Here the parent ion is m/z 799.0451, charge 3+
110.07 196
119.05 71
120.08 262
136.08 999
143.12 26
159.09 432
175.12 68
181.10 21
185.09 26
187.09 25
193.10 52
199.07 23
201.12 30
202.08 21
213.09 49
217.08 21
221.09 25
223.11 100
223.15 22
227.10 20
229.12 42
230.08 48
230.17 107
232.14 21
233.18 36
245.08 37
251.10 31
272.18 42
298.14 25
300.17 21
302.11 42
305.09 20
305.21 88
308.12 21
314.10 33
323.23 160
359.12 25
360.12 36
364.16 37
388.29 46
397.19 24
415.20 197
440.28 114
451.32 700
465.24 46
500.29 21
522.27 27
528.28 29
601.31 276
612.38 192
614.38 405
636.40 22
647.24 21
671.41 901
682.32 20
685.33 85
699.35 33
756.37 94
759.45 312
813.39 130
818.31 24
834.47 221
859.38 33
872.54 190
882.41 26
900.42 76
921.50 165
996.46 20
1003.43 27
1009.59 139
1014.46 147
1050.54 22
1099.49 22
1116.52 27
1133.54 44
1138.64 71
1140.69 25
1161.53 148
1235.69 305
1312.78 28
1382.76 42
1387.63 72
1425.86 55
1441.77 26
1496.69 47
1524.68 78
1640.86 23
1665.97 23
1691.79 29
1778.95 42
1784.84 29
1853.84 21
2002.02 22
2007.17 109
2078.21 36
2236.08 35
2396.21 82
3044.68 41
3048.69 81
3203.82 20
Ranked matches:
* LDWLGNC(+57.02)SGLNDESYGYK(+304.21) [firm]
Chemical formula: C99[13C]7H156N24[15N]2O35S
Monoisotopic mass: 2394.1123 Da
Precursor error: +0.5 ppm
Backbone bonds with an ion: 13 of 17
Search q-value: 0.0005
Source protein: Sodium/potassium-transporting ATPase subunit beta-1 (Atp1b1, P07340)
Position in protein: 153-170
Protein's organism: Rattus norvegicus
Precursor neutral mass: 2394.113 Da
Residues whose order the peaks leave open: L1-D2, G5-N6, S8-G9, N11-D12
Ions assigned: 136.08 imm. Y; 159.09 imm. W; 193.10 internal-YG-CO; 199.07 internal-ES-H2O; 201.12 a2; 202.08 internal-ND-CO; 217.08 internal-ES; 221.09 internal-YG; 223.11 internal-SY-CO; 229.12 b2; 230.08 internal-ND; 245.08 internal-DE; 251.10 internal-SY; 272.18 internal-WL-CO; 300.17 internal-WL; 302.11 internal-DW; 305.09 internal-C(+57.02)SG; 305.21 tag ion; 308.12 internal-SYG; 359.12 internal-NDE; 397.19 b3-H2O; 415.20 b3; 451.32 y1; 500.29 a4; 528.28 b4; 614.38 y2; 671.41 y3; 682.32 b6-NH3; 699.35 b6; 834.47 y4; 859.38 b7; 921.50 y5; 1003.43 b9; 1050.54 y6; 1099.49 b10-NH3; 1116.52 b10

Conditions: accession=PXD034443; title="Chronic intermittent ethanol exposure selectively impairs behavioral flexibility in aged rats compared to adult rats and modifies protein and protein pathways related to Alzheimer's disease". Sampled organism(s): Rattus norvegicus. Sample conditions: material: hippocampus; time: young adult (8 weeks old at start); tmt mix: ethanol gavage and water gavage rats; fraction: 20. Proteolytic enzyme: trypsin. Which instrument? Q Exactive HF.